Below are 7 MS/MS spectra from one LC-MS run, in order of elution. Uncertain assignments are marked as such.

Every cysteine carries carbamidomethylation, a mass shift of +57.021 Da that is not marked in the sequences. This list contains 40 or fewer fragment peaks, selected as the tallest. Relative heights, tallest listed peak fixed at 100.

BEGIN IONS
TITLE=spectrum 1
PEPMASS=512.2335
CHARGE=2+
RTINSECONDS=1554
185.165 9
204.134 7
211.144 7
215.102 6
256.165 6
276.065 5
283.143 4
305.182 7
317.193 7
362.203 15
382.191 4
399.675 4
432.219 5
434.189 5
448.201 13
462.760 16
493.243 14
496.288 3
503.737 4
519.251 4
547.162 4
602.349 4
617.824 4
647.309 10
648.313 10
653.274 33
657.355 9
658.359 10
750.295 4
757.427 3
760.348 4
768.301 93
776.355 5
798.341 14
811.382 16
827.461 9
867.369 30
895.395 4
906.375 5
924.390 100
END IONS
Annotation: {"y2": 204.134, "y3": 305.182, "y4": 362.203, "y5": 493.243, "y6": 653.274, "y7": 768.301, "y8": 867.369, "y8²⁺": 434.189, "y9": 924.390, "b3": 256.165, "y7-H2O": 750.295, "y9-H2O": 906.375, "int(VD)": 215.102, "int(DC)": 276.065}
Proposed sequence: VGVDCMGTGK, probability 99%
Probably co-isolated: KADTGIAVEGASDAAR [z=3] - y3 317.193, y4 432.219, y5 519.251, y7 647.309, b7 657.355, y8 776.355

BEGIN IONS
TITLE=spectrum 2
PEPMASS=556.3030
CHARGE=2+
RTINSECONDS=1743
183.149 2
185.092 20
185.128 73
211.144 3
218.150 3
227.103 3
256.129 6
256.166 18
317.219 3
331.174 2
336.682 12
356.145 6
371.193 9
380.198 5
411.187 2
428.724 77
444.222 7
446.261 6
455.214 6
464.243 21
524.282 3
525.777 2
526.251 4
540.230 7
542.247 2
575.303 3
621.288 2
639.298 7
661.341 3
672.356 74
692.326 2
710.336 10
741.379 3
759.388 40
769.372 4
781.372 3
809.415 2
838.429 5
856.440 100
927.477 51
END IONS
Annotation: {"y2": 218.150, "y3": 317.219, "y4": 446.261, "y5": 575.303, "y6": 672.356, "y6²⁺": 336.682, "y7": 759.388, "y7²⁺": 380.198, "y8": 856.440, "y8²⁺": 428.724, "y9": 927.477, "y9²⁺": 464.243, "b2": 185.128, "b3": 256.166, "y7-H2O": 741.379, "y7-H2O²⁺": 371.193, "y8-H2O": 838.429, "int(PS)": 185.092, "int(PE)": 227.103, "int(APS)": 256.129, "int(PEE)": 356.145, "int(PSPE)": 411.187, "int(PEEV)": 455.214, "int(PEEVA)": 526.251, "int(PSPEE)": 540.230, "int(PSPEEV)": 639.298}
Proposed sequence: AIAPSPEEVAK, probability 99%

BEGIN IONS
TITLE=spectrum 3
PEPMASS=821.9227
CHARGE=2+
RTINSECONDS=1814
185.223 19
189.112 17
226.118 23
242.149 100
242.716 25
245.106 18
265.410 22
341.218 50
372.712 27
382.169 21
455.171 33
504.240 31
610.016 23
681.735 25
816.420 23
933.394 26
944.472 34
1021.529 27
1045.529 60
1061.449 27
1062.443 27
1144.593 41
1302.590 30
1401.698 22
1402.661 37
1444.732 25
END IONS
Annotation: {"y7": 816.420, "y8": 944.472, "y9": 1045.529, "y10": 1144.593, "y13": 1444.732, "b4-H2O": 382.169}
Proposed sequence: TPNSVVTQQSESLPR, probability 90%

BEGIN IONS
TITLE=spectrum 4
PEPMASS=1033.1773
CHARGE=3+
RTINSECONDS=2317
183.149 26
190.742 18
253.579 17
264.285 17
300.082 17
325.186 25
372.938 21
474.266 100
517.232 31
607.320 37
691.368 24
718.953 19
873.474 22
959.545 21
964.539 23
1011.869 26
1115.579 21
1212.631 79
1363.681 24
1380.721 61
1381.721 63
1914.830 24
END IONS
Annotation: {"y4": 474.266, "y8": 873.474, "y10": 1115.579, "y11": 1212.631, "y13": 1380.721, "b3": 325.186, "y13-NH3": 1363.681, "y13 iso1": 1381.721}
Proposed sequence: LNPLNYM(+15.99)FHNISQEPAPNQSQALPTTR, probability 60%

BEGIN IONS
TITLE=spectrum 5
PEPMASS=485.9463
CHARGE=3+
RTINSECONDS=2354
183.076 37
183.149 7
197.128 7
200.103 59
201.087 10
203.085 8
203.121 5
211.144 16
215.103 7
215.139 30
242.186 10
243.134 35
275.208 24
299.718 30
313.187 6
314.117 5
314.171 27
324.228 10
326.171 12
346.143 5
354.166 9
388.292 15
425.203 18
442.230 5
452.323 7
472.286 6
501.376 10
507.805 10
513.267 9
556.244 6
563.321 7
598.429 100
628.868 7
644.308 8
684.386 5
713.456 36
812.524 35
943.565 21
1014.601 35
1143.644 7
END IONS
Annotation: {"y2": 275.208, "y3": 388.292, "y4": 501.376, "y5": 598.429, "y5²⁺": 299.718, "y6": 713.456, "y7": 812.524, "y8": 943.565, "y8²⁺": 472.286, "y9": 1014.601, "y9²⁺": 507.805, "y10": 1143.644, "y11²⁺": 628.868, "b2": 200.103, "b3": 313.187, "b4": 442.230, "b5": 513.267, "b6": 644.308, "y10-H2O²⁺": 563.321, "y12-NH3²⁺": 684.386, "b2-NH3": 183.076, "b4-NH3": 425.203, "int(PL-CO)": 183.149, "int(EA)": 201.087, "int(AM)": 203.085, "int(PL)": 211.144, "int(VD)": 215.103, "int(LE-CO)": 215.139, "int(IK)": 242.186, "int(LE)": 243.134, "int(LEA)": 314.171, "int(PLI)": 324.228, "int(DPL)": 326.171, "int(MVD)": 346.143, "int(PLIK)": 452.323}
Proposed sequence: AQLEAMVDPLIKK, probability 99%

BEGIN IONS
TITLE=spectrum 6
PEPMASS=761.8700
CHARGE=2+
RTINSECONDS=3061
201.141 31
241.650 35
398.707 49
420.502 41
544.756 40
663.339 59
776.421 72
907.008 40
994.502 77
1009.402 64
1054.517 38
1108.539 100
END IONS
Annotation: {"y7": 663.339, "y8": 776.421, "y10": 994.502, "y11": 1108.539}
Proposed sequence: DLWNSMLSSVASGR, probability 90%

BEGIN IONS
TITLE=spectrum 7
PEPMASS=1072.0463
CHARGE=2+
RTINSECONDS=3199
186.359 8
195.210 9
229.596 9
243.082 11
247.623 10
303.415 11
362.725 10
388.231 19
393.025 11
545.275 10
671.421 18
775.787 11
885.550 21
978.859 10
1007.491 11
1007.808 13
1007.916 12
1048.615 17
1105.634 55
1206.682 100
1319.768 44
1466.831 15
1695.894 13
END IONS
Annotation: {"y4": 388.231, "y7": 671.421, "y9": 885.550, "y10": 1048.615, "y11": 1105.634, "y12": 1206.682, "y13": 1319.768, "y14": 1466.831, "y16": 1695.894}
Proposed sequence: ATSGMNDFITGYTLGLIGGVR, probability 90%

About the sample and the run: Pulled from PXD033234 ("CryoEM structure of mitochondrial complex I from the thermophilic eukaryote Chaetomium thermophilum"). Sample: Thermochaetoides thermophila. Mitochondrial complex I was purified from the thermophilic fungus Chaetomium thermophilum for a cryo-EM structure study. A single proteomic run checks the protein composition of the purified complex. Recorded for this sample: material: purified mitochondrial complex I. Proteolytic enzyme: trypsin. These are HCD spectra acquired on Orbitrap Fusion Lumos.